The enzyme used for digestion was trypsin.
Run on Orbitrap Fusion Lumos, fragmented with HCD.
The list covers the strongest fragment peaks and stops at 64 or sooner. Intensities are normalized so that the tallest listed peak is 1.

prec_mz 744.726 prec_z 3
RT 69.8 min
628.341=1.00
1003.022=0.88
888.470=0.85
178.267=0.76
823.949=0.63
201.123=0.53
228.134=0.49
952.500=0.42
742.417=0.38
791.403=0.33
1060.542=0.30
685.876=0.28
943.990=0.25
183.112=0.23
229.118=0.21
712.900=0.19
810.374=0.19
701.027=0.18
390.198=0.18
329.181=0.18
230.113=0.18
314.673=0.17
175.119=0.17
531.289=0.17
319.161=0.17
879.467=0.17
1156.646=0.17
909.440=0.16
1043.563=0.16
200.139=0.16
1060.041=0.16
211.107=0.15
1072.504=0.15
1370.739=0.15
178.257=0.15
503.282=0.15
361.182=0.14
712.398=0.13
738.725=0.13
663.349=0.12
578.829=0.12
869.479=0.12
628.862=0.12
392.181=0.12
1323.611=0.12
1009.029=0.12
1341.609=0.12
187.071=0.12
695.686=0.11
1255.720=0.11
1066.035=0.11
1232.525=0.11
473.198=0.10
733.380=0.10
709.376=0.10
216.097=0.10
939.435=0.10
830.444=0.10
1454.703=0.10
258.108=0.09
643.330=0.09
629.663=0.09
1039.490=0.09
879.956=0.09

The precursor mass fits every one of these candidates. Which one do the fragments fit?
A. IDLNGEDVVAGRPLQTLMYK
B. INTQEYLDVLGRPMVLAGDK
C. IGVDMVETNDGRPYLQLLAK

INTQEYLDVLGRPMVLAGDK, candidate B. Ion matches (b and y): 2 for A, 18 for B and 1 for C.

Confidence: secure, 99%
Assignments:
ion	m/z
a2	200.14
b2-17	211.11
internal NT	216.10
b2	228.13
internal TQ	230.11
internal QE	258.11
y3	319.16
b3	329.18
y4	390.20
internal NTQE	473.20
y5	503.28
y11(2+)	578.83
y13(2+)	685.88
parent-18(3+)	738.73
y14(2+)	742.42
y15(2+)	823.95
y8	830.44
y16-18(2+)	879.47
y16-17(2+)	879.96
y16(2+)	888.47
y17-17(2+)	943.99
y17(2+)	952.50
y18(2+)	1003.02
y10	1043.56
y19(2+)	1060.04
y19(2+) 13C	1060.54
y11	1156.65
y12	1255.72
y13	1370.74
Probably mixed in: DLYANTVLSGGTTM[Oxidation]YPGIADR, 3+, precursor 744.36. Ions: y1 175.12, b2 229.12, y3 361.18, b3 392.18, y5 531.29, y6 628.34, y7 791.40, y9 1039.49, y13 1341.61